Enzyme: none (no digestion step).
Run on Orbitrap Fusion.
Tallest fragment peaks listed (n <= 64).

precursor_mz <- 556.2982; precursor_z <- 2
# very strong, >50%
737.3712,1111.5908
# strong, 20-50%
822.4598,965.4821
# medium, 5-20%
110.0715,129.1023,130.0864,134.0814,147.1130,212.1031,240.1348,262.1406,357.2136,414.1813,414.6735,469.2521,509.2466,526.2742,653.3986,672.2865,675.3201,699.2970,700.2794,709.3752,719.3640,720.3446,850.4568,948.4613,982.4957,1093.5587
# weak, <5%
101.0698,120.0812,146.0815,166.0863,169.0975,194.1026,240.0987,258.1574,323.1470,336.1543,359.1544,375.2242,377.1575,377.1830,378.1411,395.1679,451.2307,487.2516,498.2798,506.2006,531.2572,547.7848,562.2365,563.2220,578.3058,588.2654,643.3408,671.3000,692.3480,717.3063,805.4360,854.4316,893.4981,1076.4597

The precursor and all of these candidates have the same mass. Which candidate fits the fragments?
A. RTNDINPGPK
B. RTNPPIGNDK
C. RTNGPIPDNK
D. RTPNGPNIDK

Answer: D

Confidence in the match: 0.99
Assigned peaks:
mz,ion
147.1130,y1
262.1406,y2
375.2242,y3
643.3408,y6
854.4316,y8
258.1574,b2
469.2521,b4
526.2742,b5
737.3712,b7
850.4568,b8
965.4821,b9
129.1023,y1-H2O
130.0864,y1-NH3
357.2136,y3-H2O
509.2466,b5-NH3
719.3640,b7-H2O
720.3446,b7-NH3
948.4613,b9-NH3
498.2798,a5
709.3752,a7
822.4598,a8
547.7848,precursor-NH3²⁺
1111.5908,precursor